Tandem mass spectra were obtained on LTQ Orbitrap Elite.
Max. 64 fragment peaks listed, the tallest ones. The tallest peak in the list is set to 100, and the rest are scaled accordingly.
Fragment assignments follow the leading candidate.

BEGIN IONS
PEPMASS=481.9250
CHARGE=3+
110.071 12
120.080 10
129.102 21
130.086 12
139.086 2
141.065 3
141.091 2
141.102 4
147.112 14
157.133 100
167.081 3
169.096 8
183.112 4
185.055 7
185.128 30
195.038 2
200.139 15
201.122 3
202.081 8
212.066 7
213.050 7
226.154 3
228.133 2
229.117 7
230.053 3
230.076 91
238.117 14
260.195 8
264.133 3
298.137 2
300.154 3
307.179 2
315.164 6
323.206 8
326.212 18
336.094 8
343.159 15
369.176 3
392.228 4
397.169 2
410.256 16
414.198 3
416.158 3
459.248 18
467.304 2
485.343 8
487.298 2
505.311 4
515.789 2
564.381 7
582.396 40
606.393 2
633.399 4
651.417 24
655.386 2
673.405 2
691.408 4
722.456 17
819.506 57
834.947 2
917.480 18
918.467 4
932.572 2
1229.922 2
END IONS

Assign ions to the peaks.
y1+ +K at 147.112, y2+ +L at 260.195, y4+ +PK at 485.343, y5+ +P at 582.396, y8+ +PAS(ph) at 917.480, y8++ at 459.248, y9++ +L at 515.789, b2+ +AL at 185.128, b3+ +D at 300.154, b4+ +N at 414.198, y1-H2O+ at 129.102, y1-NH3+ at 130.086, y6-H3PO4+ at 651.417, y6-H3PO4++ at 326.212, y7-H3PO4+ at 722.456, y8-H3PO4+ at 819.506, y8-H3PO4++ at 410.256, b4-NH3+ at 397.169, a2+ at 157.133, internal PA-CO at 141.102, internal PA at 169.096, internal NL-CO at 200.139, internal LD-CO at 201.122, internal DN-CO at 202.081, internal PK at 226.154, internal NL at 228.133, internal LD at 229.117, internal DN at 230.076, internal PPK at 323.206, internal PAS(ph) at 336.094, internal LDN at 343.159

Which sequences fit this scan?
ALDNLPAS(ph)PPKLK
Probability correct: 0.99

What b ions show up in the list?
b2, b3 and b4.

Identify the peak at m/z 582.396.
The peak at m/z 582.396 is y5+: the last 5 residues (PPKLK), charge 1+.

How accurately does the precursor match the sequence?
The deviation from the calculated m/z of 481.9251 is -0.2 ppm.